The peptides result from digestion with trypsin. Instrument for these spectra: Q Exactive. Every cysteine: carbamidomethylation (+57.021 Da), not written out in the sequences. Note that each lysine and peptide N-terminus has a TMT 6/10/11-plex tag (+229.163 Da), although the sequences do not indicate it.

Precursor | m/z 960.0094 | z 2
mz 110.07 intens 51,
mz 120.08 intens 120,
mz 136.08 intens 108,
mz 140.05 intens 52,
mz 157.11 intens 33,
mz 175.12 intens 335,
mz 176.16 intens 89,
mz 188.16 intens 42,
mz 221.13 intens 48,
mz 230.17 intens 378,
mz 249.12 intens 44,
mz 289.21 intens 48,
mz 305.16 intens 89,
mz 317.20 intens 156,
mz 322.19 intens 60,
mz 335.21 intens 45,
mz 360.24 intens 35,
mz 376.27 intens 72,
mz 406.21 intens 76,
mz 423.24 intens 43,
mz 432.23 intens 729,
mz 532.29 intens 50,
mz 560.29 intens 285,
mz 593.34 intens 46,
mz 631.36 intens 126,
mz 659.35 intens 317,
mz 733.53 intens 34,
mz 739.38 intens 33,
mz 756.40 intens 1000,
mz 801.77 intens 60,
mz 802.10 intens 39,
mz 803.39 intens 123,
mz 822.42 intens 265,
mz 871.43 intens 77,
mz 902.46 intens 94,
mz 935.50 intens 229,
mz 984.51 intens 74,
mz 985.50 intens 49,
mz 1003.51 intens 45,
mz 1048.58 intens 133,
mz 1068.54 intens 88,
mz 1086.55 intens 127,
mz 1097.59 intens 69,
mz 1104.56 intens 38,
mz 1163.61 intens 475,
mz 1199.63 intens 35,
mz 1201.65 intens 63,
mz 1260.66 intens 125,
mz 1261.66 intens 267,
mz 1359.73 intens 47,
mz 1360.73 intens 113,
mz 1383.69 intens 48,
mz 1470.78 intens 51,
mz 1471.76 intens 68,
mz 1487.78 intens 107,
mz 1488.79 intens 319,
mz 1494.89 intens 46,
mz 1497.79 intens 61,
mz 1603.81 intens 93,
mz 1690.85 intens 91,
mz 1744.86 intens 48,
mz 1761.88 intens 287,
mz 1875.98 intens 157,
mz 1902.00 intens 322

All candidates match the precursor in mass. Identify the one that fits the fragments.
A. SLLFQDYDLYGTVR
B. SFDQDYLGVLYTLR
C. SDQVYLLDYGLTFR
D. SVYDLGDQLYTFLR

C: SDQVYLLDYGLTFR. How many b and y ions does each candidate match? 3 for A, 2 for B, 20 for C and 3 for D.

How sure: very strong
Fragment annotation:
120.08,imm F
136.08,imm Y
157.11,y1-H2O
175.12,y1
221.13,internal TF-CO
230.17,whole tag
249.12,internal TF
289.21,a1
305.16,y2-NH3
317.20,b1
322.19,y2
406.21,y3-NH3
423.24,y3
432.23,b2
532.29,a3
560.29,b3
593.34,y5
631.36,a4
659.35,b4
739.38,y6-NH3
756.40,y6
822.42,b5
871.43,y7
935.50,b6
984.51,y8
1048.58,b7
1097.59,y9
1163.61,b8
1260.66,y10
1359.73,y11
1383.69,b10
1487.78,y12